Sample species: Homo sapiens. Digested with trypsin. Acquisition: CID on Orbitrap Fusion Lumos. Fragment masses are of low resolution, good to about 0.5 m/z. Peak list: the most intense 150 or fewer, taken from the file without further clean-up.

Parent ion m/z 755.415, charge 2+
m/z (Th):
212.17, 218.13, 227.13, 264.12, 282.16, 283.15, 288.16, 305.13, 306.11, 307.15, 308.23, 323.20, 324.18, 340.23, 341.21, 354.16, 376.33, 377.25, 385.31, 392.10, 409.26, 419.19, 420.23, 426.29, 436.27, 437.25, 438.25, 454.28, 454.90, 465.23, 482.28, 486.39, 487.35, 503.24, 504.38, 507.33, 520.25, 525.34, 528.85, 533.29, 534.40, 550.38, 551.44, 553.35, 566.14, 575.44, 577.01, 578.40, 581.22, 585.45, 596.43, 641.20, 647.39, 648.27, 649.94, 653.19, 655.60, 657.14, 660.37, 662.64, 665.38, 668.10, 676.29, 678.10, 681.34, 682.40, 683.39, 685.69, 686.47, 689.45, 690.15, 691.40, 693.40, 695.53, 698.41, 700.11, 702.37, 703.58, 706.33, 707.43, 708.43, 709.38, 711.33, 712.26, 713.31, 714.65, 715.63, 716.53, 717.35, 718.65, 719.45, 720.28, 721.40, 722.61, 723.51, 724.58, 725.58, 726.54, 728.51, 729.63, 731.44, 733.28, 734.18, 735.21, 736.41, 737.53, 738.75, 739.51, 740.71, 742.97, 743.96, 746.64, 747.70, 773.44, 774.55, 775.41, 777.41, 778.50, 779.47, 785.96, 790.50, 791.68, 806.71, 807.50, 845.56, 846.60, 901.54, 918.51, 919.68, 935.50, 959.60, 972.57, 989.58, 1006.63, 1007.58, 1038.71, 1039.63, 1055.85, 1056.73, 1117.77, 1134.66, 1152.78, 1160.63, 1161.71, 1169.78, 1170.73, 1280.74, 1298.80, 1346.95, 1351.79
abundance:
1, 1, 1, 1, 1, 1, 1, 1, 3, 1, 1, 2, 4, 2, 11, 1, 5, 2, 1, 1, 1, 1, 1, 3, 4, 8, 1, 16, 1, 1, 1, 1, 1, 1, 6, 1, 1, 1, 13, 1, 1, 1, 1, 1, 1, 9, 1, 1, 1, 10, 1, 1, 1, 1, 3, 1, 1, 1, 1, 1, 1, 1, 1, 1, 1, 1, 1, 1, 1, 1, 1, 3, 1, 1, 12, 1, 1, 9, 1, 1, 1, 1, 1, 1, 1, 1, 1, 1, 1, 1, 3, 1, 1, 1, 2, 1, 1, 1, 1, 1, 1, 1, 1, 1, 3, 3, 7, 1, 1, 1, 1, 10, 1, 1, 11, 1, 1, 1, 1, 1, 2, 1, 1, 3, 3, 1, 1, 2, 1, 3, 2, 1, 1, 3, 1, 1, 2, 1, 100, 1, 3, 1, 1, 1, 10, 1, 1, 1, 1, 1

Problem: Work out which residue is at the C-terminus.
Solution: Lysine (K).

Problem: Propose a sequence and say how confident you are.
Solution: NPELPNAAQAQK[TMT6plex] (firm)

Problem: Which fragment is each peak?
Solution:
y1 376.33
y2 504.38
y3 575.44
y4 703.58
y5 774.55
y6 845.56
y7 959.60
y8 1056.73
y8²⁺ 528.85
y9 1169.78
y9²⁺ 585.45
y10²⁺ 649.94
y11²⁺ 698.41
b3 341.21
b4 454.28
b7 736.41
b8 807.50
b9 935.50
b10 1006.63
b11 1134.66
y8-NH3 1039.63
b3-H2O 323.20
b3-NH3 324.18
b4-H2O 436.27
b4-NH3 437.25
b7-NH3 719.45
b8-NH3 790.50
a4 426.29
parent-H2O²⁺ 746.64
y1 iso1 377.25
b4-NH3 iso1 438.25
b7-NH3 iso1 720.28
y5 iso1 775.41
b8-NH3 iso1 791.68
y6 iso1 846.60
b10 iso1 1007.58
y9 iso1 1170.73

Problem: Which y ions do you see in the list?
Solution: y1, y2, y3, y4, y5, y6, y7, y8, y9, y10 and y11.

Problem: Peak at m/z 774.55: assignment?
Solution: Peak at m/z 774.55, assigned y5: the last 5 residues (AQAQK), charge 1+.

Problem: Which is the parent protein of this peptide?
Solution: SWI/SNF-related matrix-associated actin-dependent regulator of chromatin subfamily A member 5 (SMARCA5, O60264), residues 803 to 814.